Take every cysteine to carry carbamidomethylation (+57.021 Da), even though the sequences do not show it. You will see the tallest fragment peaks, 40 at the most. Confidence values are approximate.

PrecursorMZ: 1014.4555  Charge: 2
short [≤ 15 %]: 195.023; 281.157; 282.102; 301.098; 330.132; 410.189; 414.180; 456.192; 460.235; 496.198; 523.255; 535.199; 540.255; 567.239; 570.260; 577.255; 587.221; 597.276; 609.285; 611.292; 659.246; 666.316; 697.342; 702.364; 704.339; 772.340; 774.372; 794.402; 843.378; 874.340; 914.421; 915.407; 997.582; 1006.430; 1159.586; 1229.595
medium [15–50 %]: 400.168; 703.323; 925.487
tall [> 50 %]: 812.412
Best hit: ACS(ph)VEELYAIPPDADVAK
Match probability: 0.90
Molecular formula: C85H135N20O33PS
Calculated mass: 2026.8959 Da
Precursor mass error: +0.3 ppm
Bonds covered: 3 of 17
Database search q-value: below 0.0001
Organism: Homo sapiens
Residues whose order the peaks leave open: A1-L7, Y8-A9, P11-K18
Marked peaks:
y8	812.412
y9	925.487
y11	1159.586
y7-H2O	697.342
y8-H2O	794.402
b3-H3PO4	301.098
b4-H3PO4	400.168

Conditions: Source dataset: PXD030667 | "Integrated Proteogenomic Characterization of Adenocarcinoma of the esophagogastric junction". Species: Homo sapiens. The digesting enzyme was trypsin. MS/MS acquired on autoflex.